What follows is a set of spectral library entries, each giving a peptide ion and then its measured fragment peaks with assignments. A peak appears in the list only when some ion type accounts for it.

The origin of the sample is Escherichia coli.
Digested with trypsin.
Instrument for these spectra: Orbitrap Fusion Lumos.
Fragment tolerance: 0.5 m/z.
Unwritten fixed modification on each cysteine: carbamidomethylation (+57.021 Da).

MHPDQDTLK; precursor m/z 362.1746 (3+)
(110.05 9969) Imm-H; (129.11 9903) y1-H2O; (147.08 10000) y1
(241.17 2519) b4 2+ or a2; (260.22 2870) y2; (269.12 9375) b2
Posterior probability: 0.98

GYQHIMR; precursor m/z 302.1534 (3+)
(104.10 378) Imm-M; (110.11 3667) Imm-H; (136.05 10000) Imm-Y
(175.15 3254) y1; (193.11 2373) a2; (221.12 2732) b2
(289.17 1127) y2-NH3; (306.17 2059) y2; (419.23 2830) y3
(420.18 676) y3 M+1; (556.29 474) y4
Posterior probability: 0.95